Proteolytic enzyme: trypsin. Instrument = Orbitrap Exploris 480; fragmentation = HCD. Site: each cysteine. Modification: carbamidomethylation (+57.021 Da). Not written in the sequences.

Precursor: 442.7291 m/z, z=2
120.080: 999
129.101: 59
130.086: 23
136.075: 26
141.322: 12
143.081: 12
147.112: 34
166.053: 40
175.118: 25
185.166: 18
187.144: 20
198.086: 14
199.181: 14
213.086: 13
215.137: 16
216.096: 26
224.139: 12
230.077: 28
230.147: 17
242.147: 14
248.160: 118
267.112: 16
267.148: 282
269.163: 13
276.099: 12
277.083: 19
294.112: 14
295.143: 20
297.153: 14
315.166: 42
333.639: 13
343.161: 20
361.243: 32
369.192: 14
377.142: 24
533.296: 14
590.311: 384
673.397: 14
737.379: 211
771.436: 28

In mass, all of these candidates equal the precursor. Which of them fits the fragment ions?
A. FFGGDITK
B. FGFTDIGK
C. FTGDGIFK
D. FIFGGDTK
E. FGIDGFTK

Answer: A

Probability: 99%
Labelled peaks: 120.080 is immonium F, 590.311 is y6, 267.148 is y5^2+, 737.379 is y7, 248.160 is y2, 129.101 is y1-H2O, 147.112 is y1, 361.243 is y3, 230.077 is internal GGD, 377.142 is internal FGGD, 130.086 is y1-NH3, 187.144 is internal IT-CO, 295.143 is b2, 343.161 is internal GGDI, 230.147 is y2-H2O, 215.137 is internal IT, 533.296 is y5, 369.192 is y7^2+